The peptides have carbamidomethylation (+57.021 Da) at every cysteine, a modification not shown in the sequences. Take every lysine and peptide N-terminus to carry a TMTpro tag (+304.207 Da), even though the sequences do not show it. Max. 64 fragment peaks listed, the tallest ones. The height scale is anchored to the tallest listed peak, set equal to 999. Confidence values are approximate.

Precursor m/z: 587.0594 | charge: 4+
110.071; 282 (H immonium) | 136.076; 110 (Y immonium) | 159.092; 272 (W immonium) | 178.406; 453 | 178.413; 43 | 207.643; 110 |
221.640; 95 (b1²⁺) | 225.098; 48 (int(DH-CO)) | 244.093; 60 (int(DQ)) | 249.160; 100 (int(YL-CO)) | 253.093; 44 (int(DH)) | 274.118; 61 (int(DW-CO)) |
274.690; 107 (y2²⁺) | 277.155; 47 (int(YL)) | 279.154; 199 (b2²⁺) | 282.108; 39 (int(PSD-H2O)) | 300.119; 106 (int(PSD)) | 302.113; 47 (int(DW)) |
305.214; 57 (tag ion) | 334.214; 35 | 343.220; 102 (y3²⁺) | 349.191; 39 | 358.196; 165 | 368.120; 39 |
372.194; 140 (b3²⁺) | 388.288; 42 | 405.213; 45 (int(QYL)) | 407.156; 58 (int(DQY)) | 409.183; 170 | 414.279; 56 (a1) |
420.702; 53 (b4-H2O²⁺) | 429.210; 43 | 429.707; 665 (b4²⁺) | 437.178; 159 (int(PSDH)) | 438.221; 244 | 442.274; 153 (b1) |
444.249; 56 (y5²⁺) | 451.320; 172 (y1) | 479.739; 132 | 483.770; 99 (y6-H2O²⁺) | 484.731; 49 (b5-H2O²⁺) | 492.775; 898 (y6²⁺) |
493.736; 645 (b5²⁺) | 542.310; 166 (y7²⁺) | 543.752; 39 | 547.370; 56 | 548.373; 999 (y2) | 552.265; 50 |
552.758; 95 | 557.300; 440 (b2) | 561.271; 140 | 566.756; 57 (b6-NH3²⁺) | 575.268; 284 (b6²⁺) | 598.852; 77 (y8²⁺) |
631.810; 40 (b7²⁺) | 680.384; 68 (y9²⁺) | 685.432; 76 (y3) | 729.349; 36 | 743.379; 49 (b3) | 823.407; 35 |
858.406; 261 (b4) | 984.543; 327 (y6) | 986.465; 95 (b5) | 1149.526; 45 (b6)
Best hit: HDWDQYLVPSDHPK, 0.99
Mass error: -0.5 ppm; Share of listed intensity explained: 80%; Species: Homo sapiens; Measured neutral mass: 2344.208 Da

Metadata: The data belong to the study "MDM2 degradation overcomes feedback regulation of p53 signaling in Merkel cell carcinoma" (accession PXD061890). Material from Homo sapiens was analysed. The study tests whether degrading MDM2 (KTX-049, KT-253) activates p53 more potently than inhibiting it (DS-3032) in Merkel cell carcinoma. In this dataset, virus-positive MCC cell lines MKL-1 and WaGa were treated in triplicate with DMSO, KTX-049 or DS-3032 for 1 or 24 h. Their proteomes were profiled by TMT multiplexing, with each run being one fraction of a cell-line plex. The peptides result from digestion with trypsin. The instrument was Orbitrap Fusion Lumos, and the fragmentation method was HCD.